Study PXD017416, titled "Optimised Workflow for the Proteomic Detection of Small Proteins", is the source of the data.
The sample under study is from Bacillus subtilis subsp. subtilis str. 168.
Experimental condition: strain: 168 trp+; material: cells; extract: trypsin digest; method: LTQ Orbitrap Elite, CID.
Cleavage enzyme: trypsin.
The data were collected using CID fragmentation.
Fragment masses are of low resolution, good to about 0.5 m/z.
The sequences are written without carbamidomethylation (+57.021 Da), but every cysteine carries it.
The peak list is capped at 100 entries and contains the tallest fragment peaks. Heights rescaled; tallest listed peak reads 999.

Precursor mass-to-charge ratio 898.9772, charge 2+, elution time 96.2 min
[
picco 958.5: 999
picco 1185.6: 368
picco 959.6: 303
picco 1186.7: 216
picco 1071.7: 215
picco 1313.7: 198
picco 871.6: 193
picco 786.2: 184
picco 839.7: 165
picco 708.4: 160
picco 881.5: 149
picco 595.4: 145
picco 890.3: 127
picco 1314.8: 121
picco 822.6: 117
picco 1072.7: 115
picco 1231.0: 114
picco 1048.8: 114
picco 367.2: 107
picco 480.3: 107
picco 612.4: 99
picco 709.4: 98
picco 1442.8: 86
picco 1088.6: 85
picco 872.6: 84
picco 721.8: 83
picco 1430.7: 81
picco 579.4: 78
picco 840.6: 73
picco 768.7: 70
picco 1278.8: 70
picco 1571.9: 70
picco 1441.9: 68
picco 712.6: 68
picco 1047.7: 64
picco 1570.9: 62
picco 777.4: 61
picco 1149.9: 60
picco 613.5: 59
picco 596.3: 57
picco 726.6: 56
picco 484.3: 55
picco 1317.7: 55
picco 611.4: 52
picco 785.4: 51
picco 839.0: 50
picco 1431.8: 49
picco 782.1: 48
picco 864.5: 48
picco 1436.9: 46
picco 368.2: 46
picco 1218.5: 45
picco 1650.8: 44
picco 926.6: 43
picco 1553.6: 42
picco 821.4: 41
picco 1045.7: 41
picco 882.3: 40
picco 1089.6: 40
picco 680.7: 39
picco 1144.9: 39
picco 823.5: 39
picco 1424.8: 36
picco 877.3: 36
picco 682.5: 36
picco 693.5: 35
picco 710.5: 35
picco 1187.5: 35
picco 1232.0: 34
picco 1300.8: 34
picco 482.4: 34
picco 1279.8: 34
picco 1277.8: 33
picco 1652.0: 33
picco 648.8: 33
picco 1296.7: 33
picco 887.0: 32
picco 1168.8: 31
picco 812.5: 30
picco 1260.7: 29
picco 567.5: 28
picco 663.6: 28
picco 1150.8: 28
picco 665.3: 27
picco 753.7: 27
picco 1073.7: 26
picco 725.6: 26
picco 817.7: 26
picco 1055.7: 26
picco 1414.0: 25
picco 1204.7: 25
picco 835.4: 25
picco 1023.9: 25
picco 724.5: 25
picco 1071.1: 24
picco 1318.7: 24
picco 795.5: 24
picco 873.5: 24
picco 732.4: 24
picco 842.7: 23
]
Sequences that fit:
  LIEQQNISYEVLGYK (almost certain, 99%)
Mods: none
Elemental formula: C82H129N19O26
Bond coverage: 11 of 14
Protein match: Putative Cys-tRNA(Pro)/Cys-tRNA(Cys) deacylase YjdI (yjdI, O31650)
Residues: 13-27
Precursor neutral mass: 1795.940 Da
Residues whose order the peaks leave open: Y9-E10, G13-Y14
Interpreted peaks:
y3	367.2
y4	480.3
b4	484.3
y5	579.4
b5-NH3	595.4
b5-NH3 isotope	596.3
b5	612.4
y6 or b6-H2O	708.4
y12++	721.8
y13++	786.2
b7-H2O	821.4
b7-NH3	822.6
b7-NH3 isotope	823.5
b7	839.7
b7 isotope	840.6
y7	871.6
y7 isotope	872.6
precursor-H2O++	890.3
b8	926.6
y8	958.5
y8 isotope	959.6
y9	1071.7
y9 isotope	1072.7
y10	1185.6
y10 isotope	1186.7
y11-NH3	1296.7
b11-NH3	1300.8
y11	1313.7
y11 isotope	1314.8
b11	1317.7
b11 isotope	1318.7
y12-NH3	1424.8
b12	1430.7
b12 isotope	1431.8
y12	1441.9
y13	1570.9
y13 isotope	1571.9
b14	1650.8